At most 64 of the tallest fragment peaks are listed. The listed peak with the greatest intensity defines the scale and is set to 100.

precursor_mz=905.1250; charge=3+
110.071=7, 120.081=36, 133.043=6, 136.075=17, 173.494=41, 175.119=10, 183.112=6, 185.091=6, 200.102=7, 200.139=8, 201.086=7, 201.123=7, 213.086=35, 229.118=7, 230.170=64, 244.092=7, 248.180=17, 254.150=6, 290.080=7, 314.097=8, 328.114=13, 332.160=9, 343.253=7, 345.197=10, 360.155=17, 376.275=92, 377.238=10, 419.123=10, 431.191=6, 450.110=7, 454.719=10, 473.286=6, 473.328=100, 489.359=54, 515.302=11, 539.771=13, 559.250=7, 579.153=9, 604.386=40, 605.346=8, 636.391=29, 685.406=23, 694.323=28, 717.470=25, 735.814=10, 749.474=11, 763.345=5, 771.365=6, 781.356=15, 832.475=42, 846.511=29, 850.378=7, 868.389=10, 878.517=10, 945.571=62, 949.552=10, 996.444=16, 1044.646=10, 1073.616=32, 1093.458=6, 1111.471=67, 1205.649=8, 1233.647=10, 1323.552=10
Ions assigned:
| m/z | ion |
|---|---|
| 376.28 | y1 |
| 1111.47 | b8 |
| 230.17 | tag ion |
| 945.57 | y6 |
| 489.36 | y2 |
| 604.39 | y3 |
| 120.08 | immonium F |
| 213.09 | int DP |
| 846.51 | y5 |
| 694.32 | b4 |
| 717.47 | y4 |
| 360.16 | int PDF |
| 996.44 | b7 |
| 781.36 | b5 |
| 328.11 | int DPD |
| 345.20 | b1 |
| 868.39 | b6 |
| 1044.65 | y7 |
| 1323.55 | b10 |
| 559.25 | int PDFAQ |
| 200.10 | int AQ |
| 244.09 | int QD |
| 850.38 | b6-H2O |
| 229.12 | int VE |
| 201.12 | int VE-CO |
| 431.19 | int PDFA |
| 1093.46 | b8-H2O |
| 185.09 | int DP-CO |
| 763.35 | b5-H2O |
Peptide call: [+229.1629]-DFSDSSQDPDFAQVVELDLK[+229.1629], 99%
Monoisotopic mass: 2712.3536 Da; Cleavages seen: 14 of 19; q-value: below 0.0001; Organism: Sus scrofa; Precursor neutral mass: 2712.353 Da; Stretches of unproven order: F2-D4, P9-D10, F11-Q13

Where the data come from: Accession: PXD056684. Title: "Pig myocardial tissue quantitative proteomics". Taxonomy: Sus scrofa domesticus. Sample conditions: strain: Large White; material: myocardial tissue. Proteolysis was carried out with trypsin. The spectra come from Orbitrap Fusion, and fragmentation was by HCD.